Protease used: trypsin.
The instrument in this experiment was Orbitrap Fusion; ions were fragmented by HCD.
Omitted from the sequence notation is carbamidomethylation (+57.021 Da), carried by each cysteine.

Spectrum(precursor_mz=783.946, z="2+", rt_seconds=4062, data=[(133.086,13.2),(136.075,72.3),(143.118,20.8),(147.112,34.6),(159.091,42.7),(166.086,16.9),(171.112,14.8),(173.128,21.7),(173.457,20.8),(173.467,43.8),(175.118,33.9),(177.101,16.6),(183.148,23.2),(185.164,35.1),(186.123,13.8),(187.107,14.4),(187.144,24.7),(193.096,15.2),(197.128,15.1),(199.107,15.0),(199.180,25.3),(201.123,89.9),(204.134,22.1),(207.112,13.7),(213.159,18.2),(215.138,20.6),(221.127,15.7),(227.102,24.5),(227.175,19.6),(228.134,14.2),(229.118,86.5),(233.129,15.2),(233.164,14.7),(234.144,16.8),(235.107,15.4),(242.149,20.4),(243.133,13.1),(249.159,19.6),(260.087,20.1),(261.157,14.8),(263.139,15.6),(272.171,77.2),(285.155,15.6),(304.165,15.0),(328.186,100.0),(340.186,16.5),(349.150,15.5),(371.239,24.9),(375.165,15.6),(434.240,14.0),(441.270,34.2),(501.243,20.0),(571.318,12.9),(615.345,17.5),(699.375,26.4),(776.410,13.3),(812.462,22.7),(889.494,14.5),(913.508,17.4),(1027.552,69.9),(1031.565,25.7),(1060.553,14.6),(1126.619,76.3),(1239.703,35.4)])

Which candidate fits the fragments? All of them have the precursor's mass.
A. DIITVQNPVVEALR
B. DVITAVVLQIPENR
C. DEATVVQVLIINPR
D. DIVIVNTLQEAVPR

DIVIVNTLQEAVPR, option D. Matches among the b and y ions: 2 for A, 3 for B, 2 for C and 13 for D.

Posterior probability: 99%
Ion assignments: {"175.12": "y1+ +R", "272.17": "y2+ +P", "371.24": "y3+ +V", "571.32": "y5+ +EA", "699.38": "y6+ +Q", "812.46": "y7+ +L", "913.51": "y8+ +T", "1027.55": "y9+ +N", "1126.62": "y10+ +V", "1239.70": "y11+ +I", "229.12": "b2+ +DI", "328.19": "b3+ +V", "441.27": "b4+ +I", "201.12": "a2+", "143.12": "int. AV-CO", "171.11": "int. AV", "185.16": "int. IV-CO", "187.14": "int. TL-CO", "197.13": "int. VP", "213.16": "int. IV", "215.14": "int. TL", "242.15": "int. LQ"}